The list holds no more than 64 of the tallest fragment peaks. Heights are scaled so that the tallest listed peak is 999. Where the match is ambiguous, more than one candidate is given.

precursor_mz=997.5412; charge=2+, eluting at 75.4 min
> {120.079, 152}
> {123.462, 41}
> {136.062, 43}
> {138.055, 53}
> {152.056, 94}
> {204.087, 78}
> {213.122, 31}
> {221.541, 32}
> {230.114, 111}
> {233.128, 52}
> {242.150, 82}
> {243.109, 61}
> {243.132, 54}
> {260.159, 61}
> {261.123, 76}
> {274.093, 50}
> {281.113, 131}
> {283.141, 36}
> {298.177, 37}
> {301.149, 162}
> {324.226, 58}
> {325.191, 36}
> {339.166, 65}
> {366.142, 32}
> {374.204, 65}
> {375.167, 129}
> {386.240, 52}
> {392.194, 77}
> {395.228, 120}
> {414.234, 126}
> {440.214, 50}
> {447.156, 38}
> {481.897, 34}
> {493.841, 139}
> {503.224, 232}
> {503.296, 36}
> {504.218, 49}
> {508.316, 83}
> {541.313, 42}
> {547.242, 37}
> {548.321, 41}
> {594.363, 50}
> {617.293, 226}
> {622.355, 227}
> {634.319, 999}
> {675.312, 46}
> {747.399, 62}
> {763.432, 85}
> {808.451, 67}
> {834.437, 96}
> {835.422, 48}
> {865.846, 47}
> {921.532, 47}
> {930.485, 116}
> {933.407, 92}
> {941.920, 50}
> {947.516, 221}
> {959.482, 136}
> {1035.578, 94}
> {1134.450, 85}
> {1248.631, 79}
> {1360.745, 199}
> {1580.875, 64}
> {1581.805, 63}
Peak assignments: 260.159 y2 +QL; 374.204 y3 +N; 634.319 y5 +PY; 747.399 y6 +I; 959.482 y8 +PD; 230.114 b3 +SAA; 301.149 b4 +A; 414.234 b5 +L; 808.451 b9; 921.532 b10 +L; 1035.578 b11 +N; 1360.745 b14 +PDI; 242.150 y2-18; 243.132 y2-17; 617.293 y5-17; 283.141 b4-18; 386.240 a5; 298.177 LPS internal; 324.226 PIL internal; 375.167 PYN internal; 395.228 LPSP internal; 440.214 LNPD internal; 503.224 PYNQ internal; 622.355 PSPILN internal
Best hit: SAAALPSPILNPDIPYNQL
Probability correct: 99%
Theoretical neutral mass: 1993.0520 Da | Mass error: +7.9 ppm | Bond coverage: 10 of 18 | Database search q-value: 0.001 | From protein: Aldehyde dehydrogenase X, mitochondrial (ALDH1B1, P30837) | Location: 21-39 | Protein's organism: Homo sapiens | Stretches of unproven order: S1-A3, P6-I9, P12-D13, P15-Y16, Q18-L19

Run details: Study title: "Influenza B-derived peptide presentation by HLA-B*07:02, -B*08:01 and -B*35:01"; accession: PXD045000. Sample from Homo sapiens. The sample: strain: C1R.B*35:01; material: B-lymphoblastoid cells; genotype: transfected with HLA-B*35:01; treatment: uninfected; extract: HLA class I peptides immunopurified with W6/32 antibody; fraction: pool 4. Sample preparation did not include digestion with a protease. Instrument | Q Exactive.